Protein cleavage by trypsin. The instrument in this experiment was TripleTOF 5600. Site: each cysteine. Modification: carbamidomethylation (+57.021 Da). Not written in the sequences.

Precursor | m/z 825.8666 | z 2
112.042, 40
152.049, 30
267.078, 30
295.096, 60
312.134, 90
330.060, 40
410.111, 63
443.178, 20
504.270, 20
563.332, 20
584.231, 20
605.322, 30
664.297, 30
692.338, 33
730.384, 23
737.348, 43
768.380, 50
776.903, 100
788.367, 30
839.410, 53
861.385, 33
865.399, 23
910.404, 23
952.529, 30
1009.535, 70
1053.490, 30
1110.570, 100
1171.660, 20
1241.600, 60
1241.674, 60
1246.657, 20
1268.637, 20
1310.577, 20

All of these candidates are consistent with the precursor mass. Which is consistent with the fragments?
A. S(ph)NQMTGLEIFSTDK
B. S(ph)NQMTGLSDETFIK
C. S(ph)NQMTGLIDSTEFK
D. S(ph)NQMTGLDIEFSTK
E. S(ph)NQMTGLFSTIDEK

Chosen: E (S(ph)NQMTGLFSTIDEK). b and y ions matched to peaks: 5 for A, 5 for B, 5 for C, 5 for D and 8 for E.

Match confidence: near certain, 99%
Fragment matches: 312.134: b3-H3PO4; 410.111: b3; 443.178: b4-H3PO4; 504.270: y4; 605.322: y5; 692.338: y6; 839.410: y7; 861.385: b8-H3PO4; 1009.535: y9; 1110.570: y10; 1241.600: y11